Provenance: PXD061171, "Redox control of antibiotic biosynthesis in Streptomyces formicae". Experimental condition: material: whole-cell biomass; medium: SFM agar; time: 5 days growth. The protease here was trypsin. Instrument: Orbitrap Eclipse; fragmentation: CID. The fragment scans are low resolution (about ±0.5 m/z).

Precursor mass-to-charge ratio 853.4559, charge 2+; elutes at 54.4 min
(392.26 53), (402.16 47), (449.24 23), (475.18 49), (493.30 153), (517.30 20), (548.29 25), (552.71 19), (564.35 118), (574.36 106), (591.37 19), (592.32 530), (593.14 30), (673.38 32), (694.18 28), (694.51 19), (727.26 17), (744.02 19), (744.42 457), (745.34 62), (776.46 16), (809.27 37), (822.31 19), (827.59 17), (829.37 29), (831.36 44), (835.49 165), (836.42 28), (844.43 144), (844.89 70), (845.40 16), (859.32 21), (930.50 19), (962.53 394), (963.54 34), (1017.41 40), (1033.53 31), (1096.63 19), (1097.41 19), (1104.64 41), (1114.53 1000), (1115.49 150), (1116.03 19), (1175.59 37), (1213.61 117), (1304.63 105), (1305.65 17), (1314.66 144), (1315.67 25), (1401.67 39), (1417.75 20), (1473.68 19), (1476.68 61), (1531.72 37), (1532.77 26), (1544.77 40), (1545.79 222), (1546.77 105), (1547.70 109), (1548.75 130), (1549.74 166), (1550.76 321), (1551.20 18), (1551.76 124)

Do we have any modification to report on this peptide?
Yes, it carries a TMTpro tag on the N-terminus.

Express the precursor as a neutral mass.
Applying (m/z − 1.00728) × 2 yields 1704.897 Da.

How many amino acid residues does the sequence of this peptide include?
Peptide length = 14 residues.

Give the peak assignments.
402.16 -> y(3) +LNR, 673.38 -> y(6) +AAE, 744.42 -> y(7) +A, 859.32 -> y(8) +D, 1017.41 -> y(10) +SA, 1114.53 -> y(11) +P, 1213.61 -> y(12) +V, 1314.66 -> y(13) +T, 392.26 -> b(1) +(tmtpro)-S, 493.30 -> b(2) +T, 592.32 -> b(3) +V, 776.46 -> b(5) +PS, 962.53 -> b(7) +AD, 1033.53 -> b(8) +A, 1104.64 -> b(9) +A, 1175.59 -> b(10) +A, 1304.63 -> b(11) +E, 1417.75 -> b(12) +L, 1531.72 -> b(13) +N, 475.18 -> b(2)-H2O, 574.36 -> b(3)-H2O, 829.37 -> b(6)-H2O, 564.35 -> a(3), 844.43 -> prec-H2O²⁺, 593.14 -> b(3) M+1, 745.34 -> y(7) M+1, 963.54 -> b(7) M+1, 1115.49 -> y(11) M+1, 1305.65 -> b(11) M+1, 1315.67 -> y(13) M+1, 1532.77 -> b(13) M+1

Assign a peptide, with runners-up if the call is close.
(tmtpro)-STVPSADAAAELNR (confidence 0.99)

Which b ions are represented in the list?
b1, b2, b3, b5, b7, b8, b9, b10, b11, b12 and b13.

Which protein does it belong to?
Uncharacterized protein (KY5_6405c, A0A291QIZ3), residues 106 to 119.